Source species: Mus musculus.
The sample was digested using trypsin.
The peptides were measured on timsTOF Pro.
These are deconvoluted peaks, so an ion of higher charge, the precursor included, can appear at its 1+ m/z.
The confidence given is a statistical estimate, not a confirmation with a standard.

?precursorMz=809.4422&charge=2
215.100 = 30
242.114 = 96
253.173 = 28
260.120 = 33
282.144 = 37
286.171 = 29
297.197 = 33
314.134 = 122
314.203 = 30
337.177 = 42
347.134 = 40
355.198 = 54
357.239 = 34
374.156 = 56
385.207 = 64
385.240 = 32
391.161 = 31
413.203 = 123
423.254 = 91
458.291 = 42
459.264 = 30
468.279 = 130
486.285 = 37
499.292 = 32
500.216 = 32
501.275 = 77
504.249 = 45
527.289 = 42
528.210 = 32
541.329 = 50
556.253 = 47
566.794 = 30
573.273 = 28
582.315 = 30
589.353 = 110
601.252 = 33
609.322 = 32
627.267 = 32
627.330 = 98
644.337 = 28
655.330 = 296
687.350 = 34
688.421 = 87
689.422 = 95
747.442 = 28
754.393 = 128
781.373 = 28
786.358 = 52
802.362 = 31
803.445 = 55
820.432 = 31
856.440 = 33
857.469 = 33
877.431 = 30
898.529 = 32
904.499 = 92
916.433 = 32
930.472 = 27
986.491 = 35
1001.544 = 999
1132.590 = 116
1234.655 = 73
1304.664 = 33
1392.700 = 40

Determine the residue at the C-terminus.
Lysine, symbol K.

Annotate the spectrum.
y9 1001.544
b5-H2O 468.279
internal PTDV 413.203
internal PTD 314.134
y10 1132.590
y5 589.353
internal SAT-H2O 242.114
y8 904.499
y6 688.421
y9++ 501.275
y7 803.445
a5 458.291
b5 486.285
y13-H2O++ 687.350
y12 1304.664
internal SAT 260.120
b4 385.240
internal SATM 391.161
y10++ 566.794
internal DV 215.100
b3 314.203
y12-NH3++ 644.337
b9 930.472

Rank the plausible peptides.
LLSATMPTDVLEVTK
Estimated confidence: very strong